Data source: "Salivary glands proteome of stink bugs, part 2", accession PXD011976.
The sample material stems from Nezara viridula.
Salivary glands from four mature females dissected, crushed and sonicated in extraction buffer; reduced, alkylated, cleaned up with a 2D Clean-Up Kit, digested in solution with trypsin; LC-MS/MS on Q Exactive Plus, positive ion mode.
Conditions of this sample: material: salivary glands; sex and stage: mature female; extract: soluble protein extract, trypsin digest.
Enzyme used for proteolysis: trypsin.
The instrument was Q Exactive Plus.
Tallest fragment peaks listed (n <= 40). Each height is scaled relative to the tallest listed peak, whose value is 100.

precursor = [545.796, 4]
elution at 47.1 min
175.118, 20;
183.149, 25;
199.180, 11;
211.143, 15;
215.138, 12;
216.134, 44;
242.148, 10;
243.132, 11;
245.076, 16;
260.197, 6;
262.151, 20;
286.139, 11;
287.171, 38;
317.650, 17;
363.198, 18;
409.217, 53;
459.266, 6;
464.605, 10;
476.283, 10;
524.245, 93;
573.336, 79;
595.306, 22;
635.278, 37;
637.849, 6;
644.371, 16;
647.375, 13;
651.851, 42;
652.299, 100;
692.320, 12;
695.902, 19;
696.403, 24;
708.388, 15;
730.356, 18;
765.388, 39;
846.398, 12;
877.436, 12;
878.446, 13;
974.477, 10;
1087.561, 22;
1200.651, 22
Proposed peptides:
1. SKPIFTKEEELLLQDFSR, probability 99%
Modifications: none | Calculated monoisotopic mass: 2179.1525 Da | Explained intensity: 71% | Bonds covered: 10 of 17 | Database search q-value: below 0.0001 | Protein: Translocon-associated protein subunit gamma (NEZAVI_LOCUS4522, A0A9P0EBY7) | Protein positions: 5-22
Matched peaks: {"652.299": "y5", "524.245": "y4", "573.336": "b5", "409.217": "y3", "216.134": "b2", "651.851": "b11 2+", "765.388": "y6", "287.171": "b5 2+", "635.278": "y5-NH3", "183.149": "internal-PI-CO", "595.306": "b10 2+", "262.151": "y2", "175.118": "y1", "317.650": "y5-H2O 2+", "211.143": "internal-PI", "708.388": "b12 2+", "215.138": "internal-EL-CO", "243.132": "internal-EL", "242.148": "internal-LQ"}